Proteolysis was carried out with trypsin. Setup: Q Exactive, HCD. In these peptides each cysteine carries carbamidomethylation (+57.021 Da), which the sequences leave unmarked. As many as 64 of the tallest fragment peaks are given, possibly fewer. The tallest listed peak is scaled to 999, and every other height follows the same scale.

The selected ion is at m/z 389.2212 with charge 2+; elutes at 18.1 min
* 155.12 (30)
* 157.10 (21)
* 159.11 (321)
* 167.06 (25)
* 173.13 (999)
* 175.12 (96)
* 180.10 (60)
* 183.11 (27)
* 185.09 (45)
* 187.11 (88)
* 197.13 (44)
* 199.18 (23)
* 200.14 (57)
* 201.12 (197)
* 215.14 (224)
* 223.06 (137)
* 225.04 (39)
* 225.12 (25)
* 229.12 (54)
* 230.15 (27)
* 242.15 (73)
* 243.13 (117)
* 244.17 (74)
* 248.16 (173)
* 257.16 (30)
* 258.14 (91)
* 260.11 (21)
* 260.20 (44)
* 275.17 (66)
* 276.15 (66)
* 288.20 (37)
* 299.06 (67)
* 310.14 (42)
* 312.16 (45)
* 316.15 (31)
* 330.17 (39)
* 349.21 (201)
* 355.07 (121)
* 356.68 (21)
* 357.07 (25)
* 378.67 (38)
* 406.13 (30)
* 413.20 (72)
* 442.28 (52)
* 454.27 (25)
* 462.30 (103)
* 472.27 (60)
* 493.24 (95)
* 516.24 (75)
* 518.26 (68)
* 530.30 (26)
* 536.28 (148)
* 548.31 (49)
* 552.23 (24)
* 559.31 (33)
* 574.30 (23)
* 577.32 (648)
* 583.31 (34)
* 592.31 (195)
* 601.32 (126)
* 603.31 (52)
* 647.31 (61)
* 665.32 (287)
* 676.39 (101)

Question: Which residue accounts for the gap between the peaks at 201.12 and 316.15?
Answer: Here the gap is 115.03, a match for aspartate (D) with its residue mass of 115.03.

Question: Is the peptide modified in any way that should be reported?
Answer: No modifications to list.

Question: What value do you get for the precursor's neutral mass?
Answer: 776.428 Da, the result of (m/z minus 1.00728) times 2.

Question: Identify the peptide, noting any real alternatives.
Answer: TVDITTK
Confidence: almost certain, 99%
Alternative assignments: none close

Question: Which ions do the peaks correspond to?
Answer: 173.13 [a(2)] | 183.11 [b(2)-H2O] | 197.13 [int. IT-H2O] | 201.12 [b(2)] | 215.14 [int. IT] | 229.12 [int. DI] | 230.15 [y(2)-H2O] | 248.16 [y(2)] | 312.16 [int. DIT-H2O] | 316.15 [b(3)] | 330.17 [int. DIT] | 349.21 [y(3)] | 462.30 [y(4)] | 559.31 [y(5)-H2O] | 577.32 [y(5)] | 676.39 [y(6)]

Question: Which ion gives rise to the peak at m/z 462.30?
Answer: m/z 462.30, ion y(4), the last 4 residues (ITTK), charge 1+.

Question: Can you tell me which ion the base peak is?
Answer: Peak m/z 173.13 -> a(2): the first 2 residues (TV), charge 1+, minus CO.

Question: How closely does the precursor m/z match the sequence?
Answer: We calculate m/z 389.2213, so the error is -0.2 ppm.